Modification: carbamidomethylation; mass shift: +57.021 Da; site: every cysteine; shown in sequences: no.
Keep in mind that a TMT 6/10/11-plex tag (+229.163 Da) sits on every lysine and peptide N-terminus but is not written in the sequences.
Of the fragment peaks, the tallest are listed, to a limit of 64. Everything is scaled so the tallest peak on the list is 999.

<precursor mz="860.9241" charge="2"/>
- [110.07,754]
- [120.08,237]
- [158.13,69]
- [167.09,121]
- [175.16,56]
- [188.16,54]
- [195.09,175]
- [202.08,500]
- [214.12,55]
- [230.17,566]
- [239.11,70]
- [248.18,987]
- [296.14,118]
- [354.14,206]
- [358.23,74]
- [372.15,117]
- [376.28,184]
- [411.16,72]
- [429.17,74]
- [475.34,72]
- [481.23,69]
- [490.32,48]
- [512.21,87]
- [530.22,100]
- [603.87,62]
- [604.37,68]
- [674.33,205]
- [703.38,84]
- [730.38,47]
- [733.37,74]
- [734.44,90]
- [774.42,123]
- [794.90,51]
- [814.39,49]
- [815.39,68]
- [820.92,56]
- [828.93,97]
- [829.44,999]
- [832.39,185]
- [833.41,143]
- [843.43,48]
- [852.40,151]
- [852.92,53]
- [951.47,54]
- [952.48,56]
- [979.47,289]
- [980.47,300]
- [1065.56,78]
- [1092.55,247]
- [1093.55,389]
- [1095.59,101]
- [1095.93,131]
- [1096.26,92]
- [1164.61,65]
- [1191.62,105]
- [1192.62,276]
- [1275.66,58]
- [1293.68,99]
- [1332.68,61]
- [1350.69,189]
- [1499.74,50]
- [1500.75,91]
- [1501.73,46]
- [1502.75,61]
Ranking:
1) QSNDGTFLVTGHTD, firm, 99%
Modifications: only the fixed ones
Chemical formula: C70[13C]4H114N19[15N]O27
Error: +4.0 ppm
Intensity explained: 39%
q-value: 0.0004
From protein: OmpA family protein (EU348_11990, A0A411DNB2)
Residues: 385-398
Neutral mass: 1719.834 Da
Peptide ends: one end was not made by the enzyme
Marked peaks:
110.07	imm(H)
120.08	imm(F)
230.17	intact tag
296.14	internal TGH
354.14	y3-18
358.23	b1
372.15	y3
411.16	y4-18
429.17	y4
512.21	y5-18
530.22	y5
674.33	b4
814.39	b6-18
832.39	b6
852.40	parent-17^2+
951.47	a7
952.48	a7 isotope
979.47	b7
980.47	b7 isotope
1092.55	b8
1191.62	b9

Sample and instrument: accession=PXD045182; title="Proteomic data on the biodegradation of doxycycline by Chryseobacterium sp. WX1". The biological source of the sample is Chryseobacterium sp. P567. The protease used was trypsin. The fragmentation method was HCD, and the measurements were made on Orbitrap Exploris 480.